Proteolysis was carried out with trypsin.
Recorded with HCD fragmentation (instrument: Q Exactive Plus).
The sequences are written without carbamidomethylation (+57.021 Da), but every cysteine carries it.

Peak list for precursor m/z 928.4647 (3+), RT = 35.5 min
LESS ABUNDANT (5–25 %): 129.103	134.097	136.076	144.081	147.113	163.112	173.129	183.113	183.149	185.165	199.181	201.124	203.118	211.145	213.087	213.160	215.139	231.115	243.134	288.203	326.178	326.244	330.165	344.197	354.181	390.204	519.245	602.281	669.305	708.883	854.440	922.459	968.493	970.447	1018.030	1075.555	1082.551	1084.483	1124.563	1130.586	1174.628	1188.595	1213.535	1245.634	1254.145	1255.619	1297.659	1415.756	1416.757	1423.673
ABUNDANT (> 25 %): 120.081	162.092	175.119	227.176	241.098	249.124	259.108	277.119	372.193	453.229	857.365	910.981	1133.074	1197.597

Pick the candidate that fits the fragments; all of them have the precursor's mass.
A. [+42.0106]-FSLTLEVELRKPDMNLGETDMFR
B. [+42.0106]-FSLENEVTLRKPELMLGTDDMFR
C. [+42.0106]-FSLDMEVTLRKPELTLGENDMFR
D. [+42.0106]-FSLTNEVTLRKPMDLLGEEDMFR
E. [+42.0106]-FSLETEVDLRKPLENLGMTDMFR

Answer E: [+42.0106]-FSLETEVDLRKPLENLGMTDMFR.

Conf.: high
Labelled peaks:
120.081,immonium F
162.092,a1
173.129,internal SL-CO
175.119,y1
183.113,internal SL-H2O
183.149,internal PL-CO
201.124,internal SL
211.145,internal PL
215.139,internal LE-CO
243.134,internal LE
249.124,a2
259.108,b2-H2O
277.119,b2
330.165,internal SLE
372.193,b3-H2O
390.204,b3
453.229,y3
519.245,b4
602.281,b5-H2O
669.305,y5
854.440,y14 2+
857.365,y7
910.981,y15 2+
922.459,precursor-H2O 3+
968.493,y16 2+
970.447,y8
1018.030,y17 2+
1082.551,y18 2+
1124.563,y19-NH3 2+
1133.074,y19 2+
1188.595,y20-H2O 2+
1197.597,y20 2+
1213.535,y10
1245.634,y21-NH3 2+
1254.145,y21 2+
1297.659,y22 2+
1423.673,y12